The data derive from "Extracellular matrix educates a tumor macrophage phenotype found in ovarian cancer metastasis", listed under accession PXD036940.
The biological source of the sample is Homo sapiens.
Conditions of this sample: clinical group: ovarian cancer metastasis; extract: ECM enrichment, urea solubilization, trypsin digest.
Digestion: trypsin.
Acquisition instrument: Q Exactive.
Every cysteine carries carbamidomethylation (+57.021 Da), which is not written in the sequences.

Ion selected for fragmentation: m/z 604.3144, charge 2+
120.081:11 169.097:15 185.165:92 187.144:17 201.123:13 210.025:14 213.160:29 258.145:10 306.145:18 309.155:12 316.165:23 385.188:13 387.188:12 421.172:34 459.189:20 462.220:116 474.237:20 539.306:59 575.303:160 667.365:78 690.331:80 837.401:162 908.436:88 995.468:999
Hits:
1. LVSAFDIGEEK	99%
PTMs: none; Monoisotopic mass: 1206.6132 Da; Share of listed intensity explained: 86%; Backbone bonds with an ion: 6 of 10; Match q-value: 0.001; Cleavage: one end was not made by the enzyme; Order taken from the database: L1-V2, G8-K11
Peak labels:
120.081 → imm. F
185.165 → a2
213.160 → b2
258.145 → y2-H2O
306.145 → int(SAF)
387.188 → y3-H2O
421.172 → int(SAFD)
462.220 → y4
575.303 → y5
690.331 → y6
837.401 → y7
908.436 → y8
995.468 → y9